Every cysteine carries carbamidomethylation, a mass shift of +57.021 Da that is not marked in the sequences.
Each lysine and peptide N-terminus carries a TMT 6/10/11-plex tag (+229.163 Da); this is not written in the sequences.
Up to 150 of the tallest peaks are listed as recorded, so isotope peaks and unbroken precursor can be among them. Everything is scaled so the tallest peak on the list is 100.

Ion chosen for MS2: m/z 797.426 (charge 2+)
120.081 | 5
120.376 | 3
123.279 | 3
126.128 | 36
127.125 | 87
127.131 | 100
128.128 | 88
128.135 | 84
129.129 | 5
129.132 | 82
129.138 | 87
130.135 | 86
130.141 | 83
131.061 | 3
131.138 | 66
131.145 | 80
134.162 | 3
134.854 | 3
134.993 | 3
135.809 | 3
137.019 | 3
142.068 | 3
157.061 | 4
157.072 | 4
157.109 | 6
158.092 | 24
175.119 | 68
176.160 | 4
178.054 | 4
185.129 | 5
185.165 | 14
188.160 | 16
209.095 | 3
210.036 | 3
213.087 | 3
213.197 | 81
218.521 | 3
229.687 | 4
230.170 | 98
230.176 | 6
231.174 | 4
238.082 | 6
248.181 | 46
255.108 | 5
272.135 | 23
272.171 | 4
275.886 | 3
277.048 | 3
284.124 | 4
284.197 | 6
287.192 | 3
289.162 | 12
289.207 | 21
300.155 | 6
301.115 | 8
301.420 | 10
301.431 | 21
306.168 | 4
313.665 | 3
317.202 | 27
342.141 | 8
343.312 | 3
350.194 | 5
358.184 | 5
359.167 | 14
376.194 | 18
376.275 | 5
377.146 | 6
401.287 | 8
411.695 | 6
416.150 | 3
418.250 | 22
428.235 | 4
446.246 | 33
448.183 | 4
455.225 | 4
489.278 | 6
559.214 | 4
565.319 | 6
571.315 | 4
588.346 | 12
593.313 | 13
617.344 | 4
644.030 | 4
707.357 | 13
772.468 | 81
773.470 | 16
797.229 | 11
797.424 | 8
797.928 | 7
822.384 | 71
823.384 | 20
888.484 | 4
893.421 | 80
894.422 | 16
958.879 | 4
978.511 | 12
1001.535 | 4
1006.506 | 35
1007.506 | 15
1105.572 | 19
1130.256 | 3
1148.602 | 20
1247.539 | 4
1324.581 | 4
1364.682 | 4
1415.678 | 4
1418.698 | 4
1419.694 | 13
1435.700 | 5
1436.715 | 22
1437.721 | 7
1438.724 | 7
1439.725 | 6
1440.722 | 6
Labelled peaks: 120.081 Imm-F, 126.128 reporter, 127.125 reporter, 127.131 reporter, 128.128 reporter, 128.135 reporter, 129.129 reporter, 129.132 reporter, 129.138 reporter, 130.135 reporter, 130.141 reporter, 131.138 reporter, 131.145 reporter, 157.109 y1-H2O, 158.092 y1-NH3, 175.119 y1, 185.129 int(AI), 230.170 intact tag, 231.174 intact tag 13C, 272.135 y2-NH3, 284.197 int(AIV), 289.162 y2, 289.207 a1, 300.155 int(DAI), 301.115 int(NDA), 317.202 b1, 358.184 y3-H2O, 359.167 y3-NH3, 376.194 y3, 377.146 int(FND), 418.250 a2, 428.235 b2-H2O, 446.246 b2, 448.183 int(FNDA), 489.278 y4, 565.319 a3, 571.315 y5-NH3, 588.346 y5, 593.313 b3, 707.357 b4, 772.468 y7, 773.470 y7 13C, 797.424 prec(2+), 797.928 prec(2+) 13C, 822.384 b5, 823.384 b5 13C, 893.421 b6, 894.422 b6 13C, 978.511 a7, 1001.535 y9, 1006.506 b7, 1007.506 b7 13C, 1105.572 b8, 1148.602 y10
Interpretation: SEFNDAIVISNR - 99%
Formula: C66[13C]4H113N18[15N]O23 | Matched intensity: 80% | Cleavages seen: 11 of 11 | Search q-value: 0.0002 | Measured neutral mass: 1592.837 Da | Residues the ladder does not order: none

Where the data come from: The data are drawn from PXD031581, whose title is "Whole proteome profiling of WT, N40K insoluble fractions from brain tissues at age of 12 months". The sample originates from Mus musculus. Sample conditions: run type: fraction series; material: hippocampus; time: 12 months of age; extract: RIPA-insoluble fraction (8 M urea, 2% SDS); tmt mix: wild type and N40K transgenic; fraction: 35. Digestion protease: trypsin. Instrument: Q Exactive HF (fragmentation by HCD).